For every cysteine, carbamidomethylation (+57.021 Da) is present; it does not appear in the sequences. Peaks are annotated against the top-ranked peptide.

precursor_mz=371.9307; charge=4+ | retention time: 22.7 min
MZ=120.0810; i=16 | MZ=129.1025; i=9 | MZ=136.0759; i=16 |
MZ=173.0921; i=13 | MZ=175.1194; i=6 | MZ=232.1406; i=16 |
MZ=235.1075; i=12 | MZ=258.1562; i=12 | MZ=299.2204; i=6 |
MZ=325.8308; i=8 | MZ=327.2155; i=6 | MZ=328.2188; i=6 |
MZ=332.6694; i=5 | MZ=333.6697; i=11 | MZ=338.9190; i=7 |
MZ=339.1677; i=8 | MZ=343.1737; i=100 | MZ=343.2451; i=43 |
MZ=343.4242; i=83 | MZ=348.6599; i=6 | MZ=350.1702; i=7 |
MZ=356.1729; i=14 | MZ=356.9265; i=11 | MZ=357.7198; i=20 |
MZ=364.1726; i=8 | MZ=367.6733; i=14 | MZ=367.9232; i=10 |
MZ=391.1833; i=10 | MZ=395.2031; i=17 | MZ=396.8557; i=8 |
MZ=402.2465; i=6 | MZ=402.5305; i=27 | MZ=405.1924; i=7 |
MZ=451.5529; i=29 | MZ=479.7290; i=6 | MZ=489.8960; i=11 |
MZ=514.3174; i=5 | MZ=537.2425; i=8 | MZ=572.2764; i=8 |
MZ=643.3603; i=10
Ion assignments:
| m/z | ion |
|---|---|
| 175.1194 | y1+ |
| 232.1406 | y2+ |
| 395.2031 | y3+ |
| 333.6697 | y5++ |
| 391.1833 | y6++ |
| 356.1729 | y8+++ |
| 343.1737 | y10++++ |
| 325.8308 | b7+++ |
| 364.1726 | b8+++ |
| 479.7290 | b7-NH3++ |
| 537.2425 | b8-NH3++ |
| 235.1075 | a2+ |
| 367.6733 | precursor-NH3++++ |
| 120.0810 | imm F |
| 136.0759 | imm Y |
| 343.4242 | y10++++ 13C |
| 367.9232 | precursor-NH3++++ 13C |
Best candidate: DFRERDRDYGR [0.99]
Elemental formula: C61H93N23O21 | Calculated monoisotopic mass: 1483.6916 Da | Explained intensity: 57% | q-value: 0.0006 | From protein: Protein PRRC2C-like (LOC113493000, A0A7E5VE28) | Location: 575-585 | Organism: Trichoplusia ni | Order taken from the database: F2-R3, E4-R5

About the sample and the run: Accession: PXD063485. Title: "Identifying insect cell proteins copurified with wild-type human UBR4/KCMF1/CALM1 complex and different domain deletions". Origin (species): Trichoplusia ni. Proteolytic enzyme: Asp-N. Mass spectrometer Orbitrap Exploris 480, fragmentation HCD.